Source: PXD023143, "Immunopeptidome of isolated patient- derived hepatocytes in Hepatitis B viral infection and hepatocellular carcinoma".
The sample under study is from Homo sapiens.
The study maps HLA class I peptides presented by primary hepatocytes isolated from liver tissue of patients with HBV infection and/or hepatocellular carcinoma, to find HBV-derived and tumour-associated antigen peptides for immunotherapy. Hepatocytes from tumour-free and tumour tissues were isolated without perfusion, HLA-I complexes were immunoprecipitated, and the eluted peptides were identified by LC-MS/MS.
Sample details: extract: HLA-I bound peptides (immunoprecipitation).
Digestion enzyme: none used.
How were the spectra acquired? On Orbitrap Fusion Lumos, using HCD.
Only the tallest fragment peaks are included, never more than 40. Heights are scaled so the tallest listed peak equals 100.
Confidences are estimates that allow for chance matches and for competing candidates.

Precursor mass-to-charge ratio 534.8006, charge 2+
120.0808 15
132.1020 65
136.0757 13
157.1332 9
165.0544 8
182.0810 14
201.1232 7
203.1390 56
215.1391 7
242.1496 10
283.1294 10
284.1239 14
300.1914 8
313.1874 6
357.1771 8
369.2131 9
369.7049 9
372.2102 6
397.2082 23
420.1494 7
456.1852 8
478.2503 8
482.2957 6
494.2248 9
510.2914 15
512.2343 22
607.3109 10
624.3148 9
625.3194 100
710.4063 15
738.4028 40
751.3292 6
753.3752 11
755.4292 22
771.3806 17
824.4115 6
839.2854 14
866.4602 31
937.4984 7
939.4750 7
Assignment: LPDAIDIQAL
Est. probability: 0.99
Modifications: none
Error: +0.3 ppm
Share of listed intensity explained: 65%
Backbone bonds with an ion: 6 of 9
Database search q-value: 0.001
Protein's organism: Homo sapiens
Measured neutral mass: 1067.587 Da
Stretches of unproven order: L1-A4
Ion assignments: 132.1020 is y1 +L | 203.1390 is y2 +A | 397.2082 is b4 | 510.2914 is b5 +I | 625.3194 is b6 +D | 738.4028 is b7 +I | 866.4602 is b8 +Q | 937.4984 is b9 +A | 313.1874 is y3-H2O | 607.3109 is b6-H2O | 369.2131 is a4 | 482.2957 is a5 | 710.4063 is a7 | 242.1496 is internal IQ | 284.1239 is internal PDA | 357.1771 is internal DIQ | 512.2343 is internal PDAID